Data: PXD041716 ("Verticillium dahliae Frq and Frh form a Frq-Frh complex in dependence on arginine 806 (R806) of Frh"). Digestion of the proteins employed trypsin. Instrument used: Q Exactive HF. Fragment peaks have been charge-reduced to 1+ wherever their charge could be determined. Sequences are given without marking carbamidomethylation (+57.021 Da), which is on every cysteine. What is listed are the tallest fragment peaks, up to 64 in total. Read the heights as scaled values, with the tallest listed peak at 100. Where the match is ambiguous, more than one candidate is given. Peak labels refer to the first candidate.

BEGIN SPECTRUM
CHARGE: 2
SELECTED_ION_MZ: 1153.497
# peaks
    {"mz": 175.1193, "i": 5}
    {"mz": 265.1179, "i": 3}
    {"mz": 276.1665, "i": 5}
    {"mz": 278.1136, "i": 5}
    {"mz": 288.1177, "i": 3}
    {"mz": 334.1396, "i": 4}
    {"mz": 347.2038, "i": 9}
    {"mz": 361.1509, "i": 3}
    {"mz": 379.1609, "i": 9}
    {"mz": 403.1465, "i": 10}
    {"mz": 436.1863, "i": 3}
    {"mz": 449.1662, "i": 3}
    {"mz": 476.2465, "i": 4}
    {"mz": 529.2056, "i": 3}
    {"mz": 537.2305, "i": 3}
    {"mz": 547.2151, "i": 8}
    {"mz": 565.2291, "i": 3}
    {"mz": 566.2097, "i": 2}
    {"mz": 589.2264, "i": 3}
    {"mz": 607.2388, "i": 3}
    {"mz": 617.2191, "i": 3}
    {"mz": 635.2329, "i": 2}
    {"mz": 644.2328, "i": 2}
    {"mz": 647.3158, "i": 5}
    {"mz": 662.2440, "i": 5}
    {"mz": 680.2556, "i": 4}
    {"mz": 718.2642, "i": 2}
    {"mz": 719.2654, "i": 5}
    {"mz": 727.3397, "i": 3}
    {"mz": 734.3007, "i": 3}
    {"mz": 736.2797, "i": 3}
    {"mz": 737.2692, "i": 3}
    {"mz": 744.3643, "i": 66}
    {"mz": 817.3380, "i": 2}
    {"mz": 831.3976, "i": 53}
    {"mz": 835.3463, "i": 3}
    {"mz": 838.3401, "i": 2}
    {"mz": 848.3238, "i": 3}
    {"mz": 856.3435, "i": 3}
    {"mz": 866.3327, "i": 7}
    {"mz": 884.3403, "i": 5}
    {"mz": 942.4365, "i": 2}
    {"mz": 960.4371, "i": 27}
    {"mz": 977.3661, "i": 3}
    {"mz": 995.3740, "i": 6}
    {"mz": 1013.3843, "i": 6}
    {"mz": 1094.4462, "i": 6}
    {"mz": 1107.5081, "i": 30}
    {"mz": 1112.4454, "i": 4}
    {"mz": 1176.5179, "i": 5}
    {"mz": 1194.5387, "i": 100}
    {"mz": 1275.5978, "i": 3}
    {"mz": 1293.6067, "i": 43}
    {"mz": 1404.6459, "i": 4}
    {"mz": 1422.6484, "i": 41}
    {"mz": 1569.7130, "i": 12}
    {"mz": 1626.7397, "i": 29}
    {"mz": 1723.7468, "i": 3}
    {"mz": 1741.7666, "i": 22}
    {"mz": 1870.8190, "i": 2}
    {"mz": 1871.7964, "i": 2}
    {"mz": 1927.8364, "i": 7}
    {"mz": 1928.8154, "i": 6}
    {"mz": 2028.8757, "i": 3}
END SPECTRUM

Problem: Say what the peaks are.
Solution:
175.1193 → y1 +R
276.1665 → y2 +T
347.2038 → y3 +A
476.2465 → y4 +E
647.3158 → y6 +GN
744.3643 → y7 +P
831.3976 → y8 +S
960.4371 → y9 +E
1107.5081 → y10 +F
1194.5387 → y11 +S
1293.6067 → y12 +V
1422.6484 → y13 +E
1569.7130 → y14 +F
1626.7397 → y15 +G
1741.7666 → y16 +D
1870.8190 → y17 +E
1927.8364 → y18 +G
2028.8757 → y19 +T
278.1136 → b3 +GGY
379.1609 → b4 +T
436.1863 → b5 +G
565.2291 → b6 +E
680.2556 → b7 +D
737.2692 → b8 +G
884.3403 → b9 +F
1013.3843 → b10 +E
1112.4454 → b11 +V
727.3397 → y7-17
942.4365 → y9-18
1176.5179 → y11-18
1275.5978 → y12-18
1404.6459 → y13-18
1723.7468 → y16-18
361.1509 → b4-18
547.2151 → b6-18
662.2440 → b7-18
719.2654 → b8-18
866.3327 → b9-18
995.3740 → b10-18
1094.4462 → b11-18
537.2305 → a6
856.3435 → a9
265.1179 → int(YT)
288.1177 → int(TGE)
334.1396 → int(GFE)
403.1465 → int(TGED)
449.1662 → int(EDGF)

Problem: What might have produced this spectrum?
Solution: GGYTGEDGFEVSFESPGNEATR, probability 99%

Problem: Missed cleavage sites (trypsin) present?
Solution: No missed cleavages.

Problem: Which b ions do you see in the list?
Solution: b3, b4, b5, b6, b7, b8, b9, b10 and b11.

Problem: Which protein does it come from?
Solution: Aminomethyltransferase (BJF96_g2282, A0AA45ANX7), residues 269 to 290; number of other genes with the same peptide: 1.